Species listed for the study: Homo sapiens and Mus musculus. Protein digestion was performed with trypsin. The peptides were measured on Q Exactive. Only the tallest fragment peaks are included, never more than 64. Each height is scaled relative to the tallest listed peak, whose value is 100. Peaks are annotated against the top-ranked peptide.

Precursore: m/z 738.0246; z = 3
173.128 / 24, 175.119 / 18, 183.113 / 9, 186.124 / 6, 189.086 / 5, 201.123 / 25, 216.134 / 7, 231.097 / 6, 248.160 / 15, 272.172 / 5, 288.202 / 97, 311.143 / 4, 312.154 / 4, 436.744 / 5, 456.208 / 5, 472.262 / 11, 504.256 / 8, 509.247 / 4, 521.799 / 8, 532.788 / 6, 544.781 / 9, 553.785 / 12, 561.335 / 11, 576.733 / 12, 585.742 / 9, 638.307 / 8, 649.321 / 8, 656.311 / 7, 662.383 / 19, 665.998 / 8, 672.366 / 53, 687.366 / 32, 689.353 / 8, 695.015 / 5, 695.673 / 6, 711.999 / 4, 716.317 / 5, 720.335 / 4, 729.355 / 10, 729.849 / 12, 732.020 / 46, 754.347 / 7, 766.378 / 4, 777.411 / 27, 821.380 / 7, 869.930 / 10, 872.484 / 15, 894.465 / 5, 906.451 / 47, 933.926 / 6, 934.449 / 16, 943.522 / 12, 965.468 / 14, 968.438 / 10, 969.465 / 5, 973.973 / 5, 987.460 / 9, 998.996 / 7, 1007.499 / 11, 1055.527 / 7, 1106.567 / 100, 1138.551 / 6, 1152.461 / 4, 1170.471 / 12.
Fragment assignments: 248.16 y2+, 687.37 y6+, 872.48 y8+, 436.74 y8++, 943.52 y9+, 472.26 y9++, 521.80 y10++, 869.93 y16++, 934.45 y17++, 666.00 y18+++, 1170.47 b10+, 585.74 b10++, 456.21 b4-H2O+, 1152.46 b10-H2O+, 576.73 b10-H2O++, 754.35 b14-H2O++, 189.09 a2+, 732.02 precursor-H2O+++
Interpretation: ESKEEETSIDVAGKPNEVTK + a sodium ion in place of a proton (+21.982 Da) (site open)
Match confidence: toss-up
Measured neutral mass: 2211.052 Da